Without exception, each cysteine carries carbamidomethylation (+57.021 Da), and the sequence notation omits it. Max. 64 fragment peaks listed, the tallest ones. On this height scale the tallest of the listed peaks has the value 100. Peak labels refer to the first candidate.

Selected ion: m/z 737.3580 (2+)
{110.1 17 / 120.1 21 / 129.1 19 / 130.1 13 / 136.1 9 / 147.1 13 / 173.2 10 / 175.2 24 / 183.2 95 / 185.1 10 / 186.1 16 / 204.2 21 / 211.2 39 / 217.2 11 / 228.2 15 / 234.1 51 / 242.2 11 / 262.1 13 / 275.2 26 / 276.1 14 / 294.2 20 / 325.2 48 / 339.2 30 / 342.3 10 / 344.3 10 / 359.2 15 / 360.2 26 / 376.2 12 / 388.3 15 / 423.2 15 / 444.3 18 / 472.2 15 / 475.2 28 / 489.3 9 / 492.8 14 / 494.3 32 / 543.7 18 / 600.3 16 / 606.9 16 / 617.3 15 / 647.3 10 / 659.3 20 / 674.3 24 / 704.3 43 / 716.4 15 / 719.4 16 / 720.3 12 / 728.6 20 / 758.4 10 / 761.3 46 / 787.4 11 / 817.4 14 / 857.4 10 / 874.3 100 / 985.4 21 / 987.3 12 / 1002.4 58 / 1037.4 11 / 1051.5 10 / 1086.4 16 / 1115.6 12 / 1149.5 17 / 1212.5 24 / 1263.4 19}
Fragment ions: 175.2 [y1] | 360.2 [y3] | 475.2 [y4] | 647.3 [y6] | 704.3 [y7] | 817.4 [y8] | 874.3 [y9] | 1002.4 [y10] | 1149.5 [y11] | 211.2 [b2] | 325.2 [b3] | 472.2 [b4] | 600.3 [b5] | 342.3 [y3-H2O] | 857.4 [y9-NH3] | 183.2 [a2] | 444.3 [a4] | 728.6 [parent-H2O²⁺] | 120.1 [immonium F]
Peptide candidates:
#1 PINFQGLGGDDANR - firm, 99%
Mods: none | Molecular formula: C62H96N20O22 | Calculated mass: 1472.7008 Da | Precursor error: +0.4 ppm | Matched intensity: 44% | Precursor neutral mass: 1472.701 Da | Residues the ladder does not order: P1-I2, G9-D10, A12-N13

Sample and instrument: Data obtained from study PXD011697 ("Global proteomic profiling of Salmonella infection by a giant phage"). The sample was sourced from Salmonella phage SPN3US. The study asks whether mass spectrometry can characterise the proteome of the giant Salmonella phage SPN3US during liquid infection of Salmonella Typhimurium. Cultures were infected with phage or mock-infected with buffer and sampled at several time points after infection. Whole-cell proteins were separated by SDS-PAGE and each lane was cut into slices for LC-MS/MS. The sample was digested using trypsin. Data acquired on Orbitrap Fusion Lumos. Fragment tolerance: 0.5 m/z.